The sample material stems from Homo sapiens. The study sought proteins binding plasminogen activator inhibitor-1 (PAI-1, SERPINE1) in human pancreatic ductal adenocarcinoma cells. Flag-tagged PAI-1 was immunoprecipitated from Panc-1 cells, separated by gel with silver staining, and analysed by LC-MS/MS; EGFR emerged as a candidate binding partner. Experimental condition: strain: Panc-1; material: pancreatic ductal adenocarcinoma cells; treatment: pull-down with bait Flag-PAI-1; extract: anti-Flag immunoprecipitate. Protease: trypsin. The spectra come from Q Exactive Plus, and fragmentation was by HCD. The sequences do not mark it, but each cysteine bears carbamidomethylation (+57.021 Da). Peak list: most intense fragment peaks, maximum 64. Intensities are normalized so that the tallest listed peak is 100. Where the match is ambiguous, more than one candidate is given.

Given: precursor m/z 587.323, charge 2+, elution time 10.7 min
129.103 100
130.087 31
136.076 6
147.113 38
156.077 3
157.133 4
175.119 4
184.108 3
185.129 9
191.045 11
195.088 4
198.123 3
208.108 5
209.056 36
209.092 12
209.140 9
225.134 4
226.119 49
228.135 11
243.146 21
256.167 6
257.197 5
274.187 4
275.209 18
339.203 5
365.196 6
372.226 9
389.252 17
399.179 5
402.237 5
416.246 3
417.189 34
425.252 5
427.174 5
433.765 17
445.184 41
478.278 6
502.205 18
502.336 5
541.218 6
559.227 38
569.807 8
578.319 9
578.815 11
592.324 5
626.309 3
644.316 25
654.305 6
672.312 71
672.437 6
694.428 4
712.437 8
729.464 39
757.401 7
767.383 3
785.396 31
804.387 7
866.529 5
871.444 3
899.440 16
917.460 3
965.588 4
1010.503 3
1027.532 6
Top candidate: EGVHGGLINKK with a sodium ion in place of a proton (+21.982 Da); the site is not settled
Confidence: good
Species: Homo sapiens
Interpreted peaks:
- y1, 147.113
- y2, 275.209
- y3, 389.252
- y4, 502.336
- y6, 672.437
- y7, 729.464
- y8, 866.529
- y8++, 433.765
- y9, 965.588
- b2, 209.056
- b4, 445.184
- b5, 502.205
- b6, 559.227
- b7, 672.312
- b8, 785.396
- b9, 899.440
- b10, 1027.532
- y1-H2O, 129.103
- y1-NH3, 130.087
- y2-H2O, 257.197
- y3-NH3, 372.226
- y7-NH3, 712.437
- y8-NH3++, 425.252
- b2-H2O, 191.045
- b4-H2O, 427.174
- b6-H2O, 541.218
- b7-H2O, 654.305
- b8-H2O, 767.383
- b10-NH3, 1010.503
- a4, 417.189
- a7, 644.316
- a8, 757.401
- a9, 871.444
- precursor-H2O++, 578.319
- precursor-NH3++, 578.815
- int(HG), 195.088
- int(IN), 228.135
- int(NK), 243.146
- int(HGGL), 365.196